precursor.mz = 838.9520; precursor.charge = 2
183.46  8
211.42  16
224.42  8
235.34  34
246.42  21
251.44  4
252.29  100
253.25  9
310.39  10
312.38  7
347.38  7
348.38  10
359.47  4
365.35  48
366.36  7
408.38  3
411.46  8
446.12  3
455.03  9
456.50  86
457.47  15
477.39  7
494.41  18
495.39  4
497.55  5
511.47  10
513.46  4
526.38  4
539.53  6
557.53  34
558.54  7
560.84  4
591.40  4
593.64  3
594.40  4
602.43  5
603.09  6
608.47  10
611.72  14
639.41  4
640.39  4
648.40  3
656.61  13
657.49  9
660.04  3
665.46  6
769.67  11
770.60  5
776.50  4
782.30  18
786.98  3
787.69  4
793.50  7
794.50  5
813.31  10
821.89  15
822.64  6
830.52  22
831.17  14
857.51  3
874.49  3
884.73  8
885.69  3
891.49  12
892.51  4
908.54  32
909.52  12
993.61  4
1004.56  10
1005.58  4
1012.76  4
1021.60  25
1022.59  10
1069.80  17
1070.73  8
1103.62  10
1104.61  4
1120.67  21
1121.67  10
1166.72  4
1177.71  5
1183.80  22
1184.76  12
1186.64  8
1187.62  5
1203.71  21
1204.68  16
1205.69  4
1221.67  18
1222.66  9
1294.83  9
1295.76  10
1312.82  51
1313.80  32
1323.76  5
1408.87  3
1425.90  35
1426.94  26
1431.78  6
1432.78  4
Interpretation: NHIENGQDIVTPLVK - 99%
Molecular formula: C73H121N21O24
Calculated mass: 1675.8893 Da
Mass error: +0.1 ppm
Bond coverage: 13 of 14
Observed mass: 1675.889 Da
Order not fixed by the main ion series: V14-K15
Labelled peaks:
b2-NH3 235.34
y2 246.42
b2 252.29
b3-H2O 347.38
b3-NH3 348.38
y3 359.47
b3 365.35
b3 iso1 366.36
b8 2+ 455.03
y4 456.50
y4 iso1 457.47
b4-NH3 477.39
b4 494.41
b4 iso1 495.39
b9 2+ 511.47
y5-H2O 539.53
y5 557.53
y5 iso1 558.54
b5-NH3 591.40
b5 608.47
b6-NH3 648.40
y6 656.61
b6 665.46
y7 769.67
y7 iso1 770.60
b7-NH3 776.50
y14 2+ 782.30
b7 793.50
y8 884.73
y8 iso1 885.69
b8-NH3 891.49
b8-NH3 iso1 892.51
b8 908.54
b8 iso1 909.52
a9 993.61
b9-NH3 1004.56
b9-NH3 iso1 1005.58
y9 1012.76
b9 1021.60
b9 iso1 1022.59
y10 1069.80
y10 iso1 1070.73
b10-NH3 1103.62
b10-NH3 iso1 1104.61
b10 1120.67
b10 iso1 1121.67
y11-NH3 1166.72
y11 1183.80
y11 iso1 1184.76
b11-H2O 1203.71
b11 1221.67
b11 iso1 1222.66
y12-H2O 1294.83
y12-NH3 1295.76
y12 1312.82
y12 iso1 1313.80
y13-NH3 1408.87
y13 1425.90
y13 iso1 1426.94
b13 1431.78
b13 iso1 1432.78

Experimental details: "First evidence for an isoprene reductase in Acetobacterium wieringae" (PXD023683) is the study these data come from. Sample details: organism: enrichment culture (Acetobacterium wieringae and Comamonas sp.); material: cells; medium: H2/bicarbonate minimal medium; treatment: no isoprene; time: 10 days. Digestion enzyme: trypsin. Run on Orbitrap Fusion Lumos, fragmented with HCD. Fragments were measured at unit resolution, so match them within 0.5 m/z.